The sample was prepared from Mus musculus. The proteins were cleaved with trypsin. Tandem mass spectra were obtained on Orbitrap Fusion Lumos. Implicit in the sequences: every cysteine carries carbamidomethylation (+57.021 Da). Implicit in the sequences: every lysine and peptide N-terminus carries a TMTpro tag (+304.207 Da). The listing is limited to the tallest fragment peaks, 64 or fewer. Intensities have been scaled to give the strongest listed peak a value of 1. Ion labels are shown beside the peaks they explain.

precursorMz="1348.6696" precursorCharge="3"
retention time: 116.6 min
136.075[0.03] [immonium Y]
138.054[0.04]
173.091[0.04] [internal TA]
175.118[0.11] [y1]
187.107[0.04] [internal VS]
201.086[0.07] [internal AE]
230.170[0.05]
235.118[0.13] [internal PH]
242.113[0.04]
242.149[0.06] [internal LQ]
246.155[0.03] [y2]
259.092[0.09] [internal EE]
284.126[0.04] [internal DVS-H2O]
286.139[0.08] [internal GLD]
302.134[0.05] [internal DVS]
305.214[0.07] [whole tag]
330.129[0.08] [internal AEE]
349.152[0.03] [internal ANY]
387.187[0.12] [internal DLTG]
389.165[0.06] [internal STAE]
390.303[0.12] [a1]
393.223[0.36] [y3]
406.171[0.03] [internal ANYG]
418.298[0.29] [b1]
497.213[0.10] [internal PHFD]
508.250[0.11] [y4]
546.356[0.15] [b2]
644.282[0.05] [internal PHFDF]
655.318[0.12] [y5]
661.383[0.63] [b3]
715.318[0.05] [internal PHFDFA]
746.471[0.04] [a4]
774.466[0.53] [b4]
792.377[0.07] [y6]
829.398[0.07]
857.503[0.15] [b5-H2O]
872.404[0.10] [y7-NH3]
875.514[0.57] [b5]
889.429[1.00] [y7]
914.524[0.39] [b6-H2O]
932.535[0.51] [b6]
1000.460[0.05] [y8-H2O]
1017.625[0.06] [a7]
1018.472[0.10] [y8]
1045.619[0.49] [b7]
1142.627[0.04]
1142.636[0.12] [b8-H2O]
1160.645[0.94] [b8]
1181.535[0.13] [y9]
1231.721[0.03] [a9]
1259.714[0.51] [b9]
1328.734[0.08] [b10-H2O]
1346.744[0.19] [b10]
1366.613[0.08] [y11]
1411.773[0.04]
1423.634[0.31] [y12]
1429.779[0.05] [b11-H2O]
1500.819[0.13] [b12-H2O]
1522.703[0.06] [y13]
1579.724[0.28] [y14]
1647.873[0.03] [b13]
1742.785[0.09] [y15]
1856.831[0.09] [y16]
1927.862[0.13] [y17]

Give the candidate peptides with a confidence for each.
IQDLTGLDVSTAEELQVANYGVGGQYEPHFDFAR
Estimated probability: 0.99
Other contenders: none found

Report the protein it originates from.
Prolyl 4-hydroxylase subunit alpha-1 (P4ha1, Q60715), residues 401 to 434.

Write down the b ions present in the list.
b1, b2, b3, b4, b5, b6, b7, b8, b9, b10 and b13.